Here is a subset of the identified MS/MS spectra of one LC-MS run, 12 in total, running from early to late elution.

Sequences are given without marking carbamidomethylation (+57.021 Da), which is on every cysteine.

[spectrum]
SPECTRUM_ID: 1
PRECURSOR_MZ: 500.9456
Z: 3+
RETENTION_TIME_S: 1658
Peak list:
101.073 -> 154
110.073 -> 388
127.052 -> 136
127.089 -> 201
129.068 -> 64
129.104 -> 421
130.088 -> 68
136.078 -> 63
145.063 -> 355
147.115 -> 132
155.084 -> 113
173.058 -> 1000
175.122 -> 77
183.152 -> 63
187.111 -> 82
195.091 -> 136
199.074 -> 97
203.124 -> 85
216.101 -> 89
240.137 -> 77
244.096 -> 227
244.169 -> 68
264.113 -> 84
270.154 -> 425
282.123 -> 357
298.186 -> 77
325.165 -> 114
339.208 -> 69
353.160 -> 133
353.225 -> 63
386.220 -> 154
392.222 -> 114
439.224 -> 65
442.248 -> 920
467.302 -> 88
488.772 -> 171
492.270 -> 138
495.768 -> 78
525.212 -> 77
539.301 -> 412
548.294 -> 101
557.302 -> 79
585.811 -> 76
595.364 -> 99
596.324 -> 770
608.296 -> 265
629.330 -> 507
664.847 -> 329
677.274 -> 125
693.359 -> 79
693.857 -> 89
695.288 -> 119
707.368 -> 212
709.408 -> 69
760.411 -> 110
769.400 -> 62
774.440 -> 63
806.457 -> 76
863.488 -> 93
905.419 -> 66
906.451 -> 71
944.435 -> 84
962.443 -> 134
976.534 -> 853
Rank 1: KQPLQAQVTDSGTK
Match probability: 0.90
Other possibilities: none close
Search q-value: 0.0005
From protein: Multidrug ABC transporter ATP-binding protein (CKN69_00135, A0A7Z8D0Y3)
Organism: Carnobacterium divergens
Matched peaks: y1 147.115, y4 392.222, y6 608.296, y7 707.368, y9 906.451, b4 467.302, b5 595.364, b5++ 298.186, y1-H2O 129.104, y1-NH3 130.088, b2-NH3 240.137, Imm-Q 101.073

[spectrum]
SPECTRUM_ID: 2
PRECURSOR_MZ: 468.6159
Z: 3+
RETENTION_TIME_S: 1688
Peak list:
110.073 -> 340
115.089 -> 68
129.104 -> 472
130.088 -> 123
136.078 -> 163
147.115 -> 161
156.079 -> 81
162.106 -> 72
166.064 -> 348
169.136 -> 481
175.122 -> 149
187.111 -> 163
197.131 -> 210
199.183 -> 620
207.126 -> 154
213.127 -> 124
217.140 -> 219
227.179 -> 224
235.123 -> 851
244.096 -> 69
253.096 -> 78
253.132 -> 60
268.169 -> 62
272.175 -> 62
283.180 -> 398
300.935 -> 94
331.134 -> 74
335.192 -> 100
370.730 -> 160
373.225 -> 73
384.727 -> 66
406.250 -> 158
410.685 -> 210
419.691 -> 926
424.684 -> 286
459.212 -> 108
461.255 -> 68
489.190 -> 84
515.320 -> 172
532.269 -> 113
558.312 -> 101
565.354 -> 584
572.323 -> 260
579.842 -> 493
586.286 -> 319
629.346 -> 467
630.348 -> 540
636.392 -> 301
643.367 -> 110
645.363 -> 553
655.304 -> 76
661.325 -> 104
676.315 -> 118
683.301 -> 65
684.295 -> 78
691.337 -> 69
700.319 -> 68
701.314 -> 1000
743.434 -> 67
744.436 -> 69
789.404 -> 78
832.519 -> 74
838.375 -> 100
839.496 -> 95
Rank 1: RGETKPVAPPVPR
Match probability: 0.90
Other possibilities: none close
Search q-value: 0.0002
From protein: Translation initiation factor IF-2 (infB, A0A5F0MBC6)
Organism: Carnobacterium divergens
Matched peaks: y1 175.122, y2 272.175, y5 565.354, y5++ 283.180, y6 636.392, y8 832.519, b5 572.323, b6++ 335.192, b7++ 384.727

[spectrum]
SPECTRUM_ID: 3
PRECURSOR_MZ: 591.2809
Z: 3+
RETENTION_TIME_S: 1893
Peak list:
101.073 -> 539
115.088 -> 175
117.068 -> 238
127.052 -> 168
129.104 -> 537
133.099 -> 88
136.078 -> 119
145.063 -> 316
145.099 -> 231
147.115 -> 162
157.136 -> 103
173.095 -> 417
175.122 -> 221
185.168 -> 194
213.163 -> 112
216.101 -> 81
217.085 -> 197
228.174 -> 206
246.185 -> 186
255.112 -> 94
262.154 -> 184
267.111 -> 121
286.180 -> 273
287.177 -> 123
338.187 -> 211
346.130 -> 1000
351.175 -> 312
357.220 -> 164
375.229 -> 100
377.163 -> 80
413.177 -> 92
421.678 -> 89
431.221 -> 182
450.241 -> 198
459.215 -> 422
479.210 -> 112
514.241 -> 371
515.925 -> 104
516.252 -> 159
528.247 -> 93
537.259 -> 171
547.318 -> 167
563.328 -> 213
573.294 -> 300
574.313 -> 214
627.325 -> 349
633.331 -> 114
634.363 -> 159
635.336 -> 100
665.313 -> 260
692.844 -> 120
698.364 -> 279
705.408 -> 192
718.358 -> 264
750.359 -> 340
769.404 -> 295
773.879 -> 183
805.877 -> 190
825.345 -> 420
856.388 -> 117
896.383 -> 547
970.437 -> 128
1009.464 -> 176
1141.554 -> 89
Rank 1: GSQDDKGPAM(+15.99)AALYGM(+15.99)K
Match probability: 0.99
Other possibilities: none close
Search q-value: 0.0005
Matched peaks: y1 147.115, y3 351.175, y4 514.241, y5 627.325, y6 698.364, y7 769.404, y11 1141.554, y13++ 692.844, y14++ 750.359, b2 145.063, b9 856.388, y1-H2O 129.104, y3-CH4SO 287.177, y4-CH4SO 450.241, y5-CH4SO 563.328, y6-CH4SO 634.363, y7-CH4SO 705.408, y14-CH4SO++ 718.358, y15-NH3++ 805.877, b2-H2O 127.052, b3-H2O 255.112, a2 117.068, Imm-Q 101.073, Imm-Y 136.078
Looks chimeric with: TALACSVCGSR, 2+, precursor 591.29. Ions: b2 173.095, y1 175.122, y2 262.154, b3 286.180, b4 357.220, y4 479.210, y6 665.313, y7 825.345, y8 896.383, y9 1009.464

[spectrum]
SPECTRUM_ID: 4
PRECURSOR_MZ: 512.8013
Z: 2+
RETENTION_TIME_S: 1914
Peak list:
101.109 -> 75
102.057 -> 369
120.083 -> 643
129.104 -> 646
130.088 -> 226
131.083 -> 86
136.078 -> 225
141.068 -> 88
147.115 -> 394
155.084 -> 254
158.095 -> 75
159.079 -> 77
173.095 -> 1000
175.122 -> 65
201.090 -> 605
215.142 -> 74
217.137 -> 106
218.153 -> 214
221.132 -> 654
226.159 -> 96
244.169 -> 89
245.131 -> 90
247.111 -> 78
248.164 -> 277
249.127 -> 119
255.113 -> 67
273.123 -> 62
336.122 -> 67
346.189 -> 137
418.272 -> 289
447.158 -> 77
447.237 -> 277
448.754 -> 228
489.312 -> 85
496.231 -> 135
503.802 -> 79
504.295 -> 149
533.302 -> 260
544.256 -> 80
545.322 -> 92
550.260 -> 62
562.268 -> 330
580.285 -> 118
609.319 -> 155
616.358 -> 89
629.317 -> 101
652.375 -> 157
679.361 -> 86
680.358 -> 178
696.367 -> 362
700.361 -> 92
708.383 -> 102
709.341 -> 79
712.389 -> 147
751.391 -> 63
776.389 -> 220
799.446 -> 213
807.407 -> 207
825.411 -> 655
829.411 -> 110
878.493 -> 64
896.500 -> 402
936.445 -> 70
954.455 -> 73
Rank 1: KPFYTAVAK
Match probability: 0.99
Other possibilities: none close
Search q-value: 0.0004
From protein: Ribonuclease R (rnr, A0A5F0MHQ2)
Organism: Carnobacterium divergens
Matched peaks: y1 147.115, y2 218.153, y5 489.312, y6 652.375, y7 799.446, y8 896.500, y8++ 448.754, b2 226.159, b6 708.383, b8 878.493, y1-H2O 129.104, y1-NH3 130.088, a1 101.109, p-H2O++ 503.802, p-NH3++ 504.295, int. PFYTA 580.285, Imm-F 120.083, Imm-Y 136.078
Looks chimeric with: AEEYDGLTK, 2+, precursor 513.25. Ions: b2 201.090, y2 248.164, y4 418.272, y5 533.302, y6 696.367, y7 825.411, y8 954.455

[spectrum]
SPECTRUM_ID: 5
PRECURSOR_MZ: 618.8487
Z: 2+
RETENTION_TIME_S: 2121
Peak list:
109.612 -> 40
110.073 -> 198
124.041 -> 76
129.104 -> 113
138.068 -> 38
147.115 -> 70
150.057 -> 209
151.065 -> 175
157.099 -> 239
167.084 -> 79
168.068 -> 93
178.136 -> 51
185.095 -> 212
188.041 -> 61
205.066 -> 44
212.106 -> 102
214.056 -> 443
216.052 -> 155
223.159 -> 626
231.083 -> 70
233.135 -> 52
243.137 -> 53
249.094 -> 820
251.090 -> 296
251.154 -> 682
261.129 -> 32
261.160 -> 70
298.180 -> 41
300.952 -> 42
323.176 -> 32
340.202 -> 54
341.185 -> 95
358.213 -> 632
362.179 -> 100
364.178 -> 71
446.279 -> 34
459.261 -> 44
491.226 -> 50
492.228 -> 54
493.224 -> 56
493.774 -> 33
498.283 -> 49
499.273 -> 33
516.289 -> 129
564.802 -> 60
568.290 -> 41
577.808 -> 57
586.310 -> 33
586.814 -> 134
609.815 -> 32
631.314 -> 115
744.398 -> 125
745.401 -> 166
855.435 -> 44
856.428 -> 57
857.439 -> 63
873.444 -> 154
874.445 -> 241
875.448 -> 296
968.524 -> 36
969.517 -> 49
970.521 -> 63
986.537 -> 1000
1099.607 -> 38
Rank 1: HLPSNIEATVR
Match probability: 0.90
Other possibilities: none close
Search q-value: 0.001
From protein: Chromosome partition protein Smc (smc, A0A7Z8CXQ5)
Organism: Carnobacterium divergens
Matched peaks: y4 446.279, y9 986.537, y9++ 493.774, b2 251.154, y3-NH3 358.213, y9-H2O 968.524, y9-NH3 969.517, b6-NH3++ 323.176, a2 223.159, int. LPS 298.180, Imm-H 110.073
Looks chimeric with: TM(+15.99)IELDGTPNK, 2+, precursor 617.81. Ions: y1 147.115, b2 249.094, y2 261.160, b3 362.179, y4 459.261, b4 491.226, y6 631.314, y7 744.398, y8 873.444

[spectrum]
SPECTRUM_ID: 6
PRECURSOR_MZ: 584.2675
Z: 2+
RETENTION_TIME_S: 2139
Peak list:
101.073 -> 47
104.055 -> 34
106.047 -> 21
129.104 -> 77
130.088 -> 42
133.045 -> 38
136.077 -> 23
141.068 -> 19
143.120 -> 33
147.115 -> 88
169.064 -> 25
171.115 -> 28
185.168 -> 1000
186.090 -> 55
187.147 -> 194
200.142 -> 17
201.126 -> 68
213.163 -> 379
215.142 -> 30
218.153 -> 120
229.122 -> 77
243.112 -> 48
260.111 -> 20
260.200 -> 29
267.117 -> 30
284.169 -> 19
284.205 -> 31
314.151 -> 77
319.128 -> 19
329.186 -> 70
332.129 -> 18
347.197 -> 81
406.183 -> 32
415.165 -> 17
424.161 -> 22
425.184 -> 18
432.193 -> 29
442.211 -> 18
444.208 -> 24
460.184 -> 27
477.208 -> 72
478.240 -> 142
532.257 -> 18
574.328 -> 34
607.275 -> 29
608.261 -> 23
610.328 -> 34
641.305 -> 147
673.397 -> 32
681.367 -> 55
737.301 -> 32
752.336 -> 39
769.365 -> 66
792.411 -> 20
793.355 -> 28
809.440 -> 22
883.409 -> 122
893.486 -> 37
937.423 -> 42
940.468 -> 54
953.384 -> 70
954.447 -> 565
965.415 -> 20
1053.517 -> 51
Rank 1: TICWYCHK
Match probability: 0.90
Other possibilities: none close
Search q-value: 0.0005
Matched peaks: y1 147.115, y3 444.208, y4 607.275, y5 793.355, y6 953.384, b2 215.142, y1-H2O 129.104, y1-NH3 130.088, a2 187.147, Imm-C(cam) 133.045, Imm-Y 136.077
Looks chimeric with: LVANQYMEAK, 2+, precursor 583.81. Ions: b2 213.163, y2 218.153, y3 347.197, y4 478.240, y5 641.305, y6 769.365, y7 883.409, y8 954.447, y9 1053.517

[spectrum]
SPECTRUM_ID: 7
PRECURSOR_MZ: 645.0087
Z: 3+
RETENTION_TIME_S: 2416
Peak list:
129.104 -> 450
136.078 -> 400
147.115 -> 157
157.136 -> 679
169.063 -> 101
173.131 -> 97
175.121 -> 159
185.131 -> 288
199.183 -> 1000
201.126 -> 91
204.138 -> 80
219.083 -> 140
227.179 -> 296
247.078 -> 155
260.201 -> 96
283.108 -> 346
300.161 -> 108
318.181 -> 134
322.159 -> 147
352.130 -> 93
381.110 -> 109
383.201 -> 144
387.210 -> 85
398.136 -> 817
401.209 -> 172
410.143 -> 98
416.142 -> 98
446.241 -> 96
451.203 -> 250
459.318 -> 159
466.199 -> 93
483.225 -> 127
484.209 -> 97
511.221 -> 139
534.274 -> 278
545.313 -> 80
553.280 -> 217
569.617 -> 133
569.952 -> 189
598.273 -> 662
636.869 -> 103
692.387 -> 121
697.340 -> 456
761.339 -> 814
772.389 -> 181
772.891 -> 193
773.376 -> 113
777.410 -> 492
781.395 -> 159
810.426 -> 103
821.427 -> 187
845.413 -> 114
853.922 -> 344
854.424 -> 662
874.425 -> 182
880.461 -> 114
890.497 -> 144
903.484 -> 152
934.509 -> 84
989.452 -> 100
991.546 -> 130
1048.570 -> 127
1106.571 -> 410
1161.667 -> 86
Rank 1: LIYGDKDGHIEFVQNGK
Match probability: 0.99
Other possibilities: none close
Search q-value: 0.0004
Matched peaks: y1 147.115, y2 204.138, y3 318.181, y4 446.241, y5 545.313, y6 692.387, y7 821.427, y8 934.509, y14++ 772.389, y15++ 853.922, y15+++ 569.617, b2 227.179, y1-H2O 129.104, b8-NH3 845.413, a2 199.183, Imm-Y 136.078, y15+++ isotope 569.952, y14++ isotope 772.891, y15++ isotope 854.424
Looks chimeric with: EGNDLYFEM(+15.99)R, 2+, precursor 645.28. Ions: y1 175.121, y2 322.159, y3 451.203, y4 598.273, y5 761.339, y6 874.425, y7 989.452

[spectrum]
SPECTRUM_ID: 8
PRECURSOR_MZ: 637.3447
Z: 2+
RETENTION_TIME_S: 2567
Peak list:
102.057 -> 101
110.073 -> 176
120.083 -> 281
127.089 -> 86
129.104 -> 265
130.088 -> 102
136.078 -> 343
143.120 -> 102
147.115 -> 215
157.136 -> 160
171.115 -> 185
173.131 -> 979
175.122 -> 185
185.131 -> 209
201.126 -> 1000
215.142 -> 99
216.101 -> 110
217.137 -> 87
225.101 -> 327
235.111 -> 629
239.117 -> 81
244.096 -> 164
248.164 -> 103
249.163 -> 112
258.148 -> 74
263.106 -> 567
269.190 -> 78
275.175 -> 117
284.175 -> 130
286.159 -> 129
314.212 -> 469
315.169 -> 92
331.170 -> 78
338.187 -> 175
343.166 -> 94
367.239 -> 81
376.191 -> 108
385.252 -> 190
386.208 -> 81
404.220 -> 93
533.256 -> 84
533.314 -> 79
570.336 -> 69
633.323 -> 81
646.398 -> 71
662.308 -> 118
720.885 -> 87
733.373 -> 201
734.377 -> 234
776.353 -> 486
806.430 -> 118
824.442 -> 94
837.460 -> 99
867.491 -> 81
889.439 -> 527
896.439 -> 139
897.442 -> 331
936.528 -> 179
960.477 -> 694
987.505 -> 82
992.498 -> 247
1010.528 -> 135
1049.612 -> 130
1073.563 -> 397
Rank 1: SLLALNEEEQK
Match probability: 0.99
Other possibilities: none close
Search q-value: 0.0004
From protein: Nucleoid occlusion protein (noc, A0A2R8A4P8)
Organism: Carnobacterium divergens
Matched peaks: y1 147.115, y2 275.175, y3 404.220, y5 662.308, y6 776.353, y7 889.439, y8 960.477, y9 1073.563, b2 201.126, b3 314.212, b4 385.252, y1-H2O 129.104, y1-NH3 130.088, y2-NH3 258.148, y3-H2O 386.208, b4-H2O 367.239, a2 173.131, int. LA-CO 157.136, int. LA 185.131, int. NE-CO 216.101, int. NE 244.096, Imm-E 102.057
Looks chimeric with: SHIVAITFTER, 2+, precursor 637.36. Ions: y1 175.122, b2 225.101, b3 338.187, y7 837.460, y8 936.528, y9 1049.612

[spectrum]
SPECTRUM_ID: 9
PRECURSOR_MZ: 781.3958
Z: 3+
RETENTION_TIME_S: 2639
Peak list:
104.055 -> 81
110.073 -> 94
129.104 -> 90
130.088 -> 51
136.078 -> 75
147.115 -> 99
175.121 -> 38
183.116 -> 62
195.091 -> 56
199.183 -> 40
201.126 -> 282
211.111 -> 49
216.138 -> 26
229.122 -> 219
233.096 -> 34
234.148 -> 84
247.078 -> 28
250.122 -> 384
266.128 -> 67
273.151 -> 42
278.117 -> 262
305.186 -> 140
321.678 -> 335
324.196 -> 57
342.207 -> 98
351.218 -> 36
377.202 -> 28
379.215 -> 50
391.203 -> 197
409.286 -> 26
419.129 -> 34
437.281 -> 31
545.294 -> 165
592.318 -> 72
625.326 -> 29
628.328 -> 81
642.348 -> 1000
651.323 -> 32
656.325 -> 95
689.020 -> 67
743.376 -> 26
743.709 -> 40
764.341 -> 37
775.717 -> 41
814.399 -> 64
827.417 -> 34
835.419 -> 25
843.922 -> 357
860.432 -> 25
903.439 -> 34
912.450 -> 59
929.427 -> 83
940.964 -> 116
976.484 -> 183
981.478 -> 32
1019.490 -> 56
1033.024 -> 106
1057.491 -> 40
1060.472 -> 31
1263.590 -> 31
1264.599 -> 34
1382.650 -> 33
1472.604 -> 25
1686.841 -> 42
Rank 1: NYLAGHPYQDVTRPFYDASK
Match probability: 0.90
Other possibilities: none close
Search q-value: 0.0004
From protein: asparagine synthase (glutamine-hydrolyzing) (asnB, A0AAW8RFJ6)
Organism: Carnobacterium divergens
Matched peaks: y1 147.115, y2 234.148, y3 305.186, y10++ 592.318, y14 1686.841, y14++ 843.922, y15++ 912.450, y16++ 940.964, y17++ 976.484, y17+++ 651.323, y18++ 1033.024, y18+++ 689.020, y19+++ 743.376, b2 278.117, b3 391.203, b6 656.325, b17++ 1019.490, y1-H2O 129.104, y1-NH3 130.088, y2-H2O 216.138, y15-H2O++ 903.439, a2 250.122, a6 628.328, p-NH3+++ 775.717, int. VT-H2O 183.116, int. GH 195.091, int. VT 201.126, int. AGH 266.128, int. LAGH 379.215, Imm-H 110.073, Imm-Y 136.078, y19+++ isotope 743.709
Looks chimeric with: EVLIEMHGNNGSMDGDPPAAMR, 3+, precursor 781.03. Ions: y1 175.121, b2 229.122, b3 342.207, y3 377.202, y5 545.294, y6 642.348, y8 814.399, y9 929.427, y10 1060.472

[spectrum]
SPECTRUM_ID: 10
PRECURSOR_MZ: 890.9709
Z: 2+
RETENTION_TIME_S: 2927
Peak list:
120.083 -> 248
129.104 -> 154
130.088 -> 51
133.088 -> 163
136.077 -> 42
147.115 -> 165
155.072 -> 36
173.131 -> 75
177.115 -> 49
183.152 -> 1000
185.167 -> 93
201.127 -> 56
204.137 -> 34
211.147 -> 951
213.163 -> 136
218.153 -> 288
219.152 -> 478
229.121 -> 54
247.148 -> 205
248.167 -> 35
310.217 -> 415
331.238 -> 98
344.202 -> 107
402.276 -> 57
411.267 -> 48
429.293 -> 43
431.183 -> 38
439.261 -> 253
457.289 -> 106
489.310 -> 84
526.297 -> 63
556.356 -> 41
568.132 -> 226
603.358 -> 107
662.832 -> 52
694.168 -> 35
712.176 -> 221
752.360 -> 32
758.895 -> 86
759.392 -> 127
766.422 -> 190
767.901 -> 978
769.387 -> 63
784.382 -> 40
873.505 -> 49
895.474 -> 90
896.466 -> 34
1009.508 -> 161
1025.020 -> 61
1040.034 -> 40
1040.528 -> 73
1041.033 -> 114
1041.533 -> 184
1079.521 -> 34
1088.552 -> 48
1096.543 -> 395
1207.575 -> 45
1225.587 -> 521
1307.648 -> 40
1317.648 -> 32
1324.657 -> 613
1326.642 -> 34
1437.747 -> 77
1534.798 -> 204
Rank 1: FVPIVESNEYNSAIAK
Match probability: 0.99
Other possibilities: none close
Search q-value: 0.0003
Matched peaks: y1 147.115, y2 218.153, y3 331.238, y4 402.276, y5 489.310, y6 603.358, y7 766.422, y9 1009.508, y10 1096.543, y11 1225.587, y12 1324.657, y12++ 662.832, y13 1437.747, y14 1534.798, y14++ 767.901, b2 247.148, b3 344.202, b4 457.289, b5 556.356, y1-H2O 129.104, y1-NH3 130.088, y2-NH3 201.127, y10-NH3 1079.521, y11-H2O 1207.575, y14-H2O++ 758.895, y14-NH3++ 759.392, a2 219.152, a4 429.293, int. PI-CO 183.152, int. IV-CO 185.167, int. PI 211.147, int. IV 213.163, int. VE 229.121, int. VPI 310.217, int. PIVE 439.261, int. PIVES 526.297, Imm-F 120.083, Imm-Y 136.077

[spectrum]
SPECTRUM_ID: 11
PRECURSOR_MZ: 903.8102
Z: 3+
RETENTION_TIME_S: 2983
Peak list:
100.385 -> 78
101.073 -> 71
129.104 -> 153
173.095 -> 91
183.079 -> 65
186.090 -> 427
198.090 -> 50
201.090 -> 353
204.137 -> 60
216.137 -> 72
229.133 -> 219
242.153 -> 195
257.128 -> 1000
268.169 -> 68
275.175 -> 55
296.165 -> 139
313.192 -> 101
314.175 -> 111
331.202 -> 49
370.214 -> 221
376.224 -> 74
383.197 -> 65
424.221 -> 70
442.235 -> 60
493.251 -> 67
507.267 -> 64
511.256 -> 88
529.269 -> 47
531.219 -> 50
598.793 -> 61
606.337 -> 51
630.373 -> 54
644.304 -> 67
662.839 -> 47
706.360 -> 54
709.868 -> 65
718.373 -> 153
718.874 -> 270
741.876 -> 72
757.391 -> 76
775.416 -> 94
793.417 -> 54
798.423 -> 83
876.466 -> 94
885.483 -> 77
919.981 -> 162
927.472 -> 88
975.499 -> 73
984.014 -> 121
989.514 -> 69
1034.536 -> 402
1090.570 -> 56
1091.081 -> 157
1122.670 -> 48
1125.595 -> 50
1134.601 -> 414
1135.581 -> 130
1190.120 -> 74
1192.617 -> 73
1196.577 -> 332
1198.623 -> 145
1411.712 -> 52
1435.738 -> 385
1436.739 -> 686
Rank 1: EALQSLTQSGVLASKPGDGTYVMTAGK
Match probability: 0.99
Other possibilities: none close
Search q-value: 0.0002
Matched peaks: y2 204.137, y3 275.175, y4 376.224, y5 507.267, y6 606.337, y9 927.472, y12 1196.577, y12++ 598.793, y13++ 662.839, y14 1411.712, y14++ 706.360, y15++ 741.876, y16++ 798.423, y18++ 876.466, y19++ 919.981, y20++ 984.014, y21++ 1034.536, y22++ 1091.081, y23++ 1134.601, y24++ 1198.623, b2 201.090, b3 314.175, b4 442.235, b5 529.269, y1-H2O 129.104, y20-NH3++ 975.499, y23-H2O++ 1125.595, y24-NH3++ 1190.120, b2-H2O 183.079, b3-H2O 296.165, b4-H2O 424.221, b5-H2O 511.256, a2 173.095, int. SK 216.137, int. LQ 242.153, int. ALQ 313.192, Imm-Q 101.073
Looks chimeric with: NAALPFTTSSLQQEAAR, 2+, precursor 902.97. Ions: b2 186.090, b3 257.128, b4 370.214, y9 989.514, y10 1090.570, y13 1435.738

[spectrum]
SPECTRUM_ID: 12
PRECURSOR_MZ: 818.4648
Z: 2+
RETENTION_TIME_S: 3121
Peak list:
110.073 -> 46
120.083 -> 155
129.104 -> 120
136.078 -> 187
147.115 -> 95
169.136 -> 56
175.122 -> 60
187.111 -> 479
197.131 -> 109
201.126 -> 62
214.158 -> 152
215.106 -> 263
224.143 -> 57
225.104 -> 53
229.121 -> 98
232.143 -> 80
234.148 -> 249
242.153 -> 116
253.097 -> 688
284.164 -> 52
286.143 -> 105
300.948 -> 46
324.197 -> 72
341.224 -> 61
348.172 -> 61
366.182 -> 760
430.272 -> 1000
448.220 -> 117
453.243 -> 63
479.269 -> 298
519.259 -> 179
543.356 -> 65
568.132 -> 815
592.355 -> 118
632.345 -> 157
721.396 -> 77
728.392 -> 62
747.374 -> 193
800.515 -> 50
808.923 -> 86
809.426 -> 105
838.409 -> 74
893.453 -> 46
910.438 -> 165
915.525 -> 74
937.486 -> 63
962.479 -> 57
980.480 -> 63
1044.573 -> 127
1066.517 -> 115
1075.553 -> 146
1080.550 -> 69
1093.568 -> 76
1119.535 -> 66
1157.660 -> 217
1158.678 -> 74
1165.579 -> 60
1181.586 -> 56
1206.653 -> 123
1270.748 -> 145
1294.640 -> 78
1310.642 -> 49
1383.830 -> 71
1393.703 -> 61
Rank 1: DHLILEDGSLIPVSK
Match probability: 0.99
Other possibilities: none close
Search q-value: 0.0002
From protein: DNA-binding response regulator (CKN69_08390, A0A7Z8CZT6)
Organism: Carnobacterium divergens
Matched peaks: y1 147.115, y2 234.148, y4 430.272, y5 543.356, y9 915.525, y10 1044.573, y11 1157.660, y12 1270.748, y13 1383.830, b2 253.097, b3 366.182, b4 479.269, b5 592.355, b6 721.396, b8 893.453, b9 980.480, b10 1093.568, b11 1206.653, y1-H2O 129.104, b3-H2O 348.172, b9-H2O 962.479, b10-H2O 1075.553, a2 225.104, int. PV-CO 169.136, int. VS 187.111, int. PV 197.131, int. SL 201.126, int. PVS 284.164, Imm-H 110.073

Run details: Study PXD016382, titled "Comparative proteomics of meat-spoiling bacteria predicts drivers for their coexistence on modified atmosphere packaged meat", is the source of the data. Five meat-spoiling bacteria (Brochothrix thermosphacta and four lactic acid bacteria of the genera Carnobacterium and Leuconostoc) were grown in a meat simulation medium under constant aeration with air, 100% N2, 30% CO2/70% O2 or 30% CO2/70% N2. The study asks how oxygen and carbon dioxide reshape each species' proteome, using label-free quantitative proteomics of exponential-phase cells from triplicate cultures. The sample: material: bacterial cells; medium: meat simulation medium; time: exponential growth phase. The protein sample was treated with trypsin for digestion. Instrument and fragmentation method: Q Exactive HF-X, HCD.